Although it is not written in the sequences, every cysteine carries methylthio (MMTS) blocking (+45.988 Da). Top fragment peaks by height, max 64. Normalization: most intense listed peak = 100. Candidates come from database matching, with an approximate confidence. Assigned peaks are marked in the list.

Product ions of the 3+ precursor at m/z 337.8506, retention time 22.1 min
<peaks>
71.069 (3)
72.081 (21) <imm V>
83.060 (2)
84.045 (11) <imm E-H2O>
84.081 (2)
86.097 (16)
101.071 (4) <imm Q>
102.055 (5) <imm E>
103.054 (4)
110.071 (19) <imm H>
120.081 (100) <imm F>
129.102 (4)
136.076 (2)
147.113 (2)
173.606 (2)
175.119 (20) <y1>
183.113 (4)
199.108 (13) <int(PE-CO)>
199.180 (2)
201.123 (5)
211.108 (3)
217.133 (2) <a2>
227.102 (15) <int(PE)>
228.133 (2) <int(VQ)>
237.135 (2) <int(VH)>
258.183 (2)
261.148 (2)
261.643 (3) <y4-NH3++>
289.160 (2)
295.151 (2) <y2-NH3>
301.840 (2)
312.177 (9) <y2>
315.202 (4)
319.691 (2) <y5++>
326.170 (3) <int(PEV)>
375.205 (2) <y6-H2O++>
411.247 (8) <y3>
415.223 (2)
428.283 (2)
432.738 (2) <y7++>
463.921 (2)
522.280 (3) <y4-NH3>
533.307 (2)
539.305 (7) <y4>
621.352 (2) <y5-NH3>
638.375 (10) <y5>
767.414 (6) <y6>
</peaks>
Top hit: FPEVQVHR
Assignment confidence: high, 99%
Modifications: none
Calculated mass: 1010.5298 Da
Backbone bonds with an ion: 7 of 7
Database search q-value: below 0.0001
Protein match: Fatty acid synthase (LOC113465291, A0A3Q0J0F2)
Location: 5-12
Measured neutral mass: 1010.530 Da
Order taken from the database: none

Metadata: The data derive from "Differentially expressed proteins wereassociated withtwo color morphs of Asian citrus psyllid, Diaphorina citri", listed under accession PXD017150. Sample organism: Diaphorina citri. The protease used was trypsin. Instrument for these spectra: Q Exactive.